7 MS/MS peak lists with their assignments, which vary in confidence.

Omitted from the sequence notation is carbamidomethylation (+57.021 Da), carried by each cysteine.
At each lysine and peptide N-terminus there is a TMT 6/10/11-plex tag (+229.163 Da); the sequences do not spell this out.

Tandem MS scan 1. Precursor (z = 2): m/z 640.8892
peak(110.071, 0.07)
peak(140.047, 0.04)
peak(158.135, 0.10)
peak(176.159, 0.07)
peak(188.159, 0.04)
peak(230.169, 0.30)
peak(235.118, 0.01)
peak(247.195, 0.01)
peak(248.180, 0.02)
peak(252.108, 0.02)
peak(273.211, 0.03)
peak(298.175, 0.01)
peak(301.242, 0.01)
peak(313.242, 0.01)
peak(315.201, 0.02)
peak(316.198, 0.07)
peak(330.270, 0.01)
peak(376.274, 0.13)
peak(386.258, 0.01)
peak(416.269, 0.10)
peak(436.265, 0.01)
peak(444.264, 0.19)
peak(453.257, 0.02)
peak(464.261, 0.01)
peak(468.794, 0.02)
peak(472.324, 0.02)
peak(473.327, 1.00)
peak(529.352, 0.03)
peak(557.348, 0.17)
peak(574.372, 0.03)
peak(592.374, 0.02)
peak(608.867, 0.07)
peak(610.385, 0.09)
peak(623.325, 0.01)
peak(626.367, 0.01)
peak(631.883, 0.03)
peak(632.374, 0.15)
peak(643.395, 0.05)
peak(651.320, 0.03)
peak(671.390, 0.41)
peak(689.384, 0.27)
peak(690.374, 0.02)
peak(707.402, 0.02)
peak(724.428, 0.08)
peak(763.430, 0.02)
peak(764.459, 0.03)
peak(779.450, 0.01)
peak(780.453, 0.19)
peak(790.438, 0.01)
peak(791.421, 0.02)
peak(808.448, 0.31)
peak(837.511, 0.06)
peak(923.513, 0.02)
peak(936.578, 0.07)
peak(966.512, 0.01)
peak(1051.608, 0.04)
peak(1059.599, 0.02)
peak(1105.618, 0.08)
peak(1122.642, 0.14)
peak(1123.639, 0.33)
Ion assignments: y1 +K = 376.274; y2 +P = 473.327; y3 +H = 610.385; y4 +N = 724.428; y5 +L = 837.511; y6 +V = 936.578; y6^2 = 468.794; b2 +DV = 444.264; b3 +L = 557.348; b4 +N = 671.390; b5 +H = 808.448; b6^2 +P = 453.257; y3-H2O = 592.374; y4-NH3 = 707.402; b5-H2O = 790.438; b5-NH3 = 791.421; a2 = 416.269; a3 = 529.352; a4 = 643.395; a5 = 780.453; precursor-H2O^2 = 631.883; precursor-NH3^2 = 632.374; int HP = 235.118; int NH = 252.108; int VLNH = 464.261; Imm-H = 110.071; tag ion = 230.169
Proposed peptide: DVLNHPK
Confidence in the match: fairly confident, 95%
From protein: Propionyl-CoA carboxylase alpha chain, mitochondrial (NEMVEDRAFT_v1g171935, A7SLP5); Taxon: Nematostella vectensis

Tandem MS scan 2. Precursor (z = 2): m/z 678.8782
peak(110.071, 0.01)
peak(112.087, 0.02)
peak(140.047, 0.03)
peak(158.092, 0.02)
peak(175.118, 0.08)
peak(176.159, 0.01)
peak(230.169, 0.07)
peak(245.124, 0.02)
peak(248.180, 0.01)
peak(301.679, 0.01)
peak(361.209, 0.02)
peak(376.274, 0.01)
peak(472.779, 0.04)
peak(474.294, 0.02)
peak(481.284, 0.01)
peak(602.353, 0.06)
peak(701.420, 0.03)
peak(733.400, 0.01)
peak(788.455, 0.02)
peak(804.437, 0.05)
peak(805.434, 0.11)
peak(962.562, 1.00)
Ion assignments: no assignments
Proposed peptide: no reliable match

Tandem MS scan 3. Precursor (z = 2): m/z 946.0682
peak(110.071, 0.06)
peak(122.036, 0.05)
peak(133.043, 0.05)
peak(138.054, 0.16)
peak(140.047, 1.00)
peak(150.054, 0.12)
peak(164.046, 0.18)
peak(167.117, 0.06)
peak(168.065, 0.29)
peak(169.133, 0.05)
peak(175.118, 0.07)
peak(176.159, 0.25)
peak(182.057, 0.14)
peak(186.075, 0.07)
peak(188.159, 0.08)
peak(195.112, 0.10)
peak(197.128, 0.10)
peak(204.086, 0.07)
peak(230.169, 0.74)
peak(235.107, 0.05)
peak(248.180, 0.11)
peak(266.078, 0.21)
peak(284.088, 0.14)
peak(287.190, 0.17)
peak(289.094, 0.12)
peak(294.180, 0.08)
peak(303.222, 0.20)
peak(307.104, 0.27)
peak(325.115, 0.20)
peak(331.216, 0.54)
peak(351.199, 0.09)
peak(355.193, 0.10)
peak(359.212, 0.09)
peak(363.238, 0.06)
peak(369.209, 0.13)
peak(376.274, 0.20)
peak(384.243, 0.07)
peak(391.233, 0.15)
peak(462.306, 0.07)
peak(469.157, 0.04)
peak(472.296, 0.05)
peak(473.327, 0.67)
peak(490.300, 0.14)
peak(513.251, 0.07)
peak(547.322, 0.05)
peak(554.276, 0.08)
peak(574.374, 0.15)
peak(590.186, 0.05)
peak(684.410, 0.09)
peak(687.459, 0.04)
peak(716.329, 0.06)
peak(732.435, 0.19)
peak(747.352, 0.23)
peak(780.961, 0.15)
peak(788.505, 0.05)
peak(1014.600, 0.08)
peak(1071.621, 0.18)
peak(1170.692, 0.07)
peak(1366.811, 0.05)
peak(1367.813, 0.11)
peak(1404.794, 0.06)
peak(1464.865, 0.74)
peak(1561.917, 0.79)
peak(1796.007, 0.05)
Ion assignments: no assignments
Proposed peptide: none found

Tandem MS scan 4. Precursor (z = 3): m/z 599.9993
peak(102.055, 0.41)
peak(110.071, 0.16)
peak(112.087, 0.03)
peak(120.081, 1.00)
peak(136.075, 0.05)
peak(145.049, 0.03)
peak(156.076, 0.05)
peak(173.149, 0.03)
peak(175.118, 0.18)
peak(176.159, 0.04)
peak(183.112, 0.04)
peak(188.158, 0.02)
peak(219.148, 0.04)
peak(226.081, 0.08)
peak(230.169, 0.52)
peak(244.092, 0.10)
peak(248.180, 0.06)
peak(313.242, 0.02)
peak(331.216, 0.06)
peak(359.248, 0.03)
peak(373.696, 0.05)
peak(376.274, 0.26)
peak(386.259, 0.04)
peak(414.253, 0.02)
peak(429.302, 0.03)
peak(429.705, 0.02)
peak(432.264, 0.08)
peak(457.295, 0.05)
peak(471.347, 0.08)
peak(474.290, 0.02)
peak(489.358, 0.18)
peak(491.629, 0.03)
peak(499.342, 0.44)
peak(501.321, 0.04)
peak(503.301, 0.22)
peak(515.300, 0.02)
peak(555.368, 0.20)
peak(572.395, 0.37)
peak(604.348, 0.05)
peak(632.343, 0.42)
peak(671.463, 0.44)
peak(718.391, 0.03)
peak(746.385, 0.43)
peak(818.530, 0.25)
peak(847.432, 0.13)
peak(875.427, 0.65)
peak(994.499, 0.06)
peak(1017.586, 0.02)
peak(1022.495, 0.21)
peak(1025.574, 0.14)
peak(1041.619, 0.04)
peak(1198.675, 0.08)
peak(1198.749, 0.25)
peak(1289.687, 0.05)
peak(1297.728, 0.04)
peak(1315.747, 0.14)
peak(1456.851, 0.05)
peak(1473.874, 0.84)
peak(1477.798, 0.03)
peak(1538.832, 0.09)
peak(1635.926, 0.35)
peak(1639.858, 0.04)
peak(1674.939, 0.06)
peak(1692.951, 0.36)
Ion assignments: no assignments
Proposed peptide: unidentified

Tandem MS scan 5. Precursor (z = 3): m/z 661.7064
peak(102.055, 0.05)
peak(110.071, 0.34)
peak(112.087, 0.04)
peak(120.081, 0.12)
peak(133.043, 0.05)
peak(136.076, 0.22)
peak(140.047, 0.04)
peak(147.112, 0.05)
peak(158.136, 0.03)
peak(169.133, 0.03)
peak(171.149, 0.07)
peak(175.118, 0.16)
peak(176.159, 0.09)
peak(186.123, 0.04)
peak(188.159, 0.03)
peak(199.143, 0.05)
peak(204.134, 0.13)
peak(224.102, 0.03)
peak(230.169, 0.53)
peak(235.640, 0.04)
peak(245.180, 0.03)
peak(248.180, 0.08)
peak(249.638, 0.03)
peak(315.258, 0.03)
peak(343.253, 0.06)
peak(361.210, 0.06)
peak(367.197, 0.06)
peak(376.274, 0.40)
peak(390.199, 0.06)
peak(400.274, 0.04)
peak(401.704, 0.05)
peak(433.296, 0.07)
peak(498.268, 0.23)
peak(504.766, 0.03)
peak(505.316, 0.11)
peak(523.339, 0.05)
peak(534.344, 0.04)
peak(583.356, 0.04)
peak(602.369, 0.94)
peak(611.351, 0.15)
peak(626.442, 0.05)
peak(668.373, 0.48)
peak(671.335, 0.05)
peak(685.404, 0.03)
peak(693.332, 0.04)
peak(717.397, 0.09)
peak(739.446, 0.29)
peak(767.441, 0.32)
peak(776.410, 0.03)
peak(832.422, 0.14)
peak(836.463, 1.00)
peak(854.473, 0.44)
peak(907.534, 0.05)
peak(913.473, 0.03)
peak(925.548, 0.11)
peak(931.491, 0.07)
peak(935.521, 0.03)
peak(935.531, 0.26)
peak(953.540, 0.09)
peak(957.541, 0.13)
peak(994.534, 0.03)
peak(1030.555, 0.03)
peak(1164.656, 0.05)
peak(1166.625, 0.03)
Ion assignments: y1 +K = 376.274; y2 +E = 505.316; y3 +P = 602.369; y4 +D = 717.397; y5 +D = 832.422; y6 +V = 931.491; y7 +V = 1030.555; b1 +M = 361.210; b2 +H = 498.268; b2^2 = 249.638; b3 +L = 611.351; b4 +G = 668.373; b5 +V = 767.441; b6 +S = 854.473; b7 +V = 953.540; y6-H2O = 913.473; b6-H2O = 836.463; b7-H2O = 935.531; a3 = 583.356; a5 = 739.446; a7 = 925.548; int VV-CO = 171.149; int VV = 199.143; Imm-E = 102.055; Imm-H = 110.071; tag ion = 230.169
Proposed peptide: MHLGVSVVVDDPEK
Confidence in the match: confident, 99%
From protein: T-complex protein 1 subunit alpha (NEMVEDRAFT_v1g109595, A7S924); Taxon: Nematostella vectensis

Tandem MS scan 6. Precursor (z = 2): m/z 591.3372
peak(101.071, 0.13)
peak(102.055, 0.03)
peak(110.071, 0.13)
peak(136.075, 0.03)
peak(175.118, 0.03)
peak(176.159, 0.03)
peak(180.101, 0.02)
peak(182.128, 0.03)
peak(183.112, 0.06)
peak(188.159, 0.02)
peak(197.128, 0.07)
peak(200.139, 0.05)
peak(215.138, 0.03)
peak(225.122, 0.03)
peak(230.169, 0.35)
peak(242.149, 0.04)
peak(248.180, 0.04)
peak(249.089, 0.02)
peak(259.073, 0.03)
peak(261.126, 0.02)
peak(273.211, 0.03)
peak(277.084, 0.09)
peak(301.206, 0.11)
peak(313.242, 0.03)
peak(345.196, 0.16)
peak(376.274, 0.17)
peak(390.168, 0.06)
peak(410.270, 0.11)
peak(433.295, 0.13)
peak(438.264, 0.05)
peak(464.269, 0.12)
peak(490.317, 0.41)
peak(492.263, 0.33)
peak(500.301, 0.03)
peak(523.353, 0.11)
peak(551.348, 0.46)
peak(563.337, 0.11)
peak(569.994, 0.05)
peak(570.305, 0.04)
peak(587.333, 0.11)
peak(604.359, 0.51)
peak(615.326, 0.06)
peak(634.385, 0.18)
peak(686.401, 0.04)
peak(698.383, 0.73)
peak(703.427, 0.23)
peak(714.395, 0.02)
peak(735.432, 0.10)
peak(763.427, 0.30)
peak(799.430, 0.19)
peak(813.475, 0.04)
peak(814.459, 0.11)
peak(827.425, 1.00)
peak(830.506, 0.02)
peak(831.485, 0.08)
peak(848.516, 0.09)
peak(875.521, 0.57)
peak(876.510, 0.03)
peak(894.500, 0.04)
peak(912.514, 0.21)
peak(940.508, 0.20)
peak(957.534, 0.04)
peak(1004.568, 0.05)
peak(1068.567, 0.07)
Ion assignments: no assignments
Proposed peptide: unidentified

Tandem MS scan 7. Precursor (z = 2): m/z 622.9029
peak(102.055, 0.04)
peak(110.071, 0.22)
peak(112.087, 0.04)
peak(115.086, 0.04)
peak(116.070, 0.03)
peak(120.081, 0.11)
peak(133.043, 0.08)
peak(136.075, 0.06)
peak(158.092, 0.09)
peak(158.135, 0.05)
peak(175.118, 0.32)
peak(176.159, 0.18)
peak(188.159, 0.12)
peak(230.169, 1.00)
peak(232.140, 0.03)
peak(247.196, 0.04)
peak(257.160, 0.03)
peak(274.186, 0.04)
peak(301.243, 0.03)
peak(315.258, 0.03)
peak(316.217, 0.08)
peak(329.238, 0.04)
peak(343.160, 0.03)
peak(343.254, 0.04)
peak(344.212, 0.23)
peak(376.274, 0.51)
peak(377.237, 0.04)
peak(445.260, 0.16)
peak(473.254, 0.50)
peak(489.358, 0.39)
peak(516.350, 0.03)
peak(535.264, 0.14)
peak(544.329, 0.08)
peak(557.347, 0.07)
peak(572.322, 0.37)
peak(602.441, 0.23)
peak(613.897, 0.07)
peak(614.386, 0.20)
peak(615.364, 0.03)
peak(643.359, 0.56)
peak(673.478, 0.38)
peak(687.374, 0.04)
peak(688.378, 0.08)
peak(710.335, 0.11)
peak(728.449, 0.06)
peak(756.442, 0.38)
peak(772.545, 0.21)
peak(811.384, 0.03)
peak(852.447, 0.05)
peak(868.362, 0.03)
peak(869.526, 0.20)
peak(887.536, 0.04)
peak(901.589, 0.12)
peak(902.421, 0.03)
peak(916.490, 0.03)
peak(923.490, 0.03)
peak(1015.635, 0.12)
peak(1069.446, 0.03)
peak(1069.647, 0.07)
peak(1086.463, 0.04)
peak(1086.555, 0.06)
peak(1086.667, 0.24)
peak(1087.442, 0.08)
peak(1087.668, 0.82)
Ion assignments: y1 +K = 376.274; y2 +L = 489.358; y3 +I = 602.441; y4 +A = 673.478; y5 +V = 772.545; y6 +E = 901.589; b1 +N = 344.212; b2 +E = 473.254; b3 +V = 572.322; b4 +A = 643.359; b5 +I = 756.442; b6 +L = 869.526; a1 = 316.217; a2 = 445.260; a3 = 544.329; a4 = 615.364; a5 = 728.449; precursor-H2O^2 = 613.897; precursor-NH3^2 = 614.386; Imm-E = 102.055; tag ion = 230.169
Proposed peptide: NEVAILK
Confidence in the match: fairly confident, 95%
From protein: protein kinase C (NEMVEDRAFT_v1g104852, A7S4Z5); Taxon: Nematostella vectensis

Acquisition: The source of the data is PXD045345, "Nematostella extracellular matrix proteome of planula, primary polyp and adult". In terms of species, the sample is from Nematostella vectensis. The enzyme used for digestion was trypsin. What were the spectra measured on? Q Exactive.